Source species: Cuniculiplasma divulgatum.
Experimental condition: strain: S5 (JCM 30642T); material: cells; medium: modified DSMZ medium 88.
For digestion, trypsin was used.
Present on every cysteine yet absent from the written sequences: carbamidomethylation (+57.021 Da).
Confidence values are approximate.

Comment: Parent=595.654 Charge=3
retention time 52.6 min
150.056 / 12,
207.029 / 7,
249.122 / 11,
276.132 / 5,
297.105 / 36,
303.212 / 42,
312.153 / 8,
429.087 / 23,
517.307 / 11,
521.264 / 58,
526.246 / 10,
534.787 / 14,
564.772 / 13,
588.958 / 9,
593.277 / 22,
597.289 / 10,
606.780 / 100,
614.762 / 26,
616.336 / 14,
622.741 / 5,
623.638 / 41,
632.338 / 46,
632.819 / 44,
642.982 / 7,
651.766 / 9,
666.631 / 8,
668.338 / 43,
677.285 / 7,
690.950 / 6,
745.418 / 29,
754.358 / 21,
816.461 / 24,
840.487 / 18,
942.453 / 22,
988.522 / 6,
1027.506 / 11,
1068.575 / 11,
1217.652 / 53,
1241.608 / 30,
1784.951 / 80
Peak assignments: 303.21 [y2]; 517.31 [y4]; 632.34 [y5]; 745.42 [y6]; 816.46 [y7]; 1784.95 [p]
Match: EVRPSSLAEAIDVDKR
How sure: 0.90
PTMs: none | Elemental formula: C75H129N23O27 | Calculated monoisotopic mass: 1783.9428 Da | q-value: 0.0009 | Species: Cuniculiplasma divulgatum